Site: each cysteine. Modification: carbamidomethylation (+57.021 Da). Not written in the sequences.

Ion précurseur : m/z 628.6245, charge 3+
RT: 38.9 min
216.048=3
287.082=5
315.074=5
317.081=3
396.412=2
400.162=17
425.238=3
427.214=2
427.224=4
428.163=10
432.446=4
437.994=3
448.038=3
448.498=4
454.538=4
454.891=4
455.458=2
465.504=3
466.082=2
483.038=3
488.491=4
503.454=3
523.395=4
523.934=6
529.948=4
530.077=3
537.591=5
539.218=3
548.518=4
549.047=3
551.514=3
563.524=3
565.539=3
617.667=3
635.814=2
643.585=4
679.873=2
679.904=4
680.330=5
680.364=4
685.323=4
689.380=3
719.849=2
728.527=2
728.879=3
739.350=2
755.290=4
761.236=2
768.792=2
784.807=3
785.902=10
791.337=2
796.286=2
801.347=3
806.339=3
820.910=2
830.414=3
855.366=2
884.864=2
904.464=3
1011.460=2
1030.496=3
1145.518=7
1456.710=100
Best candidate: Y[Phospho]AIPTIDAEAY[Phospho]AIGKK
Confidence: fairly high
Modified residues: phosphorylation on Y1 and phosphorylation on Y11; Share of listed intensity explained: 51%; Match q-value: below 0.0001; Observed mass: 1882.852 Da
Fragment annotation:
mz,ion
1456.71,y(13)
400.16,a(3)
428.16,b(3)
1145.52,y(10)
523.93,y(14)(3+)
287.08,a(2)
315.07,b(2)
680.33,y(12)(2+)
830.41,y(7)
1030.50,y(9)
739.35,b(6)
719.85,y(13)-18(2+)
820.91,y(15)(2+)

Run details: Taxon: Homo sapiens. Conditions of this sample: strain: HEK293T; material: cell lysate; extract: TiO2 phosphopeptide enrichment. Enzymatic digestion was performed using trypsin.